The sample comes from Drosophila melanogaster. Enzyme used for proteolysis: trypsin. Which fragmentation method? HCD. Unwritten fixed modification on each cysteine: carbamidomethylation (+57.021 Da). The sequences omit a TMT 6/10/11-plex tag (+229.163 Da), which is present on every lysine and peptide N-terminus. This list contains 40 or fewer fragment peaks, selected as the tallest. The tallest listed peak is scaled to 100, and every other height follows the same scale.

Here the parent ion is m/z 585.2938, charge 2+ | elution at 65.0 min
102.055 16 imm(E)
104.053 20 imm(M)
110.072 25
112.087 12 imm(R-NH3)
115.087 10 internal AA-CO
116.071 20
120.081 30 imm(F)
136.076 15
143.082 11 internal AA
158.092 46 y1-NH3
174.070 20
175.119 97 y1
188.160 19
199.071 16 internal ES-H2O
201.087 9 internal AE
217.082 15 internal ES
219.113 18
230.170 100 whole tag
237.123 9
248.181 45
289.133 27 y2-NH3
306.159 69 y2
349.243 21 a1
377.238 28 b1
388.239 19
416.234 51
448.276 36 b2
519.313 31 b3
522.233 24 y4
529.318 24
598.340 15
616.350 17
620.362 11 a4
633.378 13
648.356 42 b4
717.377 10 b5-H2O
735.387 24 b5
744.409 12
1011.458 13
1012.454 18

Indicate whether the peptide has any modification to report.
No, none to report.

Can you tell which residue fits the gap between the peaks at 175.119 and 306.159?
The difference is 131.040, which corresponds to methionine (M), residue mass 131.040.

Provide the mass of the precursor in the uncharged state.
The neutral mass is 1168.573 Da, from (m/z − 1.00728) × 2.

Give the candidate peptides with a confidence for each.
FAAESEMR, probability 0.99